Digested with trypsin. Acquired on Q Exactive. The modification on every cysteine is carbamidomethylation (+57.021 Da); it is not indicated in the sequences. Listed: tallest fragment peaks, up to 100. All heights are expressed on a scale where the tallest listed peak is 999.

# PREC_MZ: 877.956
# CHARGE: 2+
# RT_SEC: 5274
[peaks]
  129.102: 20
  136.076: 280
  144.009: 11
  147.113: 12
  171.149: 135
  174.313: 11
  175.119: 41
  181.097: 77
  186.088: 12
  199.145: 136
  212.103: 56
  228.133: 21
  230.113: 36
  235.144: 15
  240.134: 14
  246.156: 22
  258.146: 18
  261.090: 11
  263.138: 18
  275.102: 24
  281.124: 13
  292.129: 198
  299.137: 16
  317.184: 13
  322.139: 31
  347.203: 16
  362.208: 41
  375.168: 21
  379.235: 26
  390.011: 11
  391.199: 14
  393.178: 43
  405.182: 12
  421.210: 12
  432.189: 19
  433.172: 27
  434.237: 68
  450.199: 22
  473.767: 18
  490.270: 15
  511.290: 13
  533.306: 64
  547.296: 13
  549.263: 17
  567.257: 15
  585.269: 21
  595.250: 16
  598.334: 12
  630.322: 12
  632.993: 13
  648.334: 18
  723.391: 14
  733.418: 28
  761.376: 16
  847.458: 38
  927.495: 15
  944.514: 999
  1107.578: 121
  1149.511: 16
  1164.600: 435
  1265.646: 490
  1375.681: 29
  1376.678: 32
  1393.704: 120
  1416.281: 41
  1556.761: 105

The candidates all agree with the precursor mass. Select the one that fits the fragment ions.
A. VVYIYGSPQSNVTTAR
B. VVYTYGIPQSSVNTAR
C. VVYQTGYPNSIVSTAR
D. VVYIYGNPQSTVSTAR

VVYQTGYPNSIVSTAR, labeled C.

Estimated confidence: very high, 99%
Ions assigned:
y1 175.12
y2 246.16
y3 347.20
y4 434.24
y5 533.31
y7 733.42
y8 847.46
y9 944.51
y10 1107.58
y11 1164.60
y12 1265.65
y13 1393.70
y14 1556.76
b2 199.15
b3 362.21
b4 490.27
b6 648.33
y9-NH3 927.50
y13-NH3 1376.68
b6-H2O 630.32
a2 171.15
internal PN 212.10
internal QT 230.11
internal VY-CO 235.14
internal VY 263.14
internal PNS-H2O 281.12
internal YQ 292.13
internal PNS 299.14
internal TGY 322.14
internal YPN 375.17
internal VYQ 391.20
internal YQT 393.18
internal GYPN 432.19
internal YQTG 450.20
internal PNSIV 511.29
imm. Y 136.08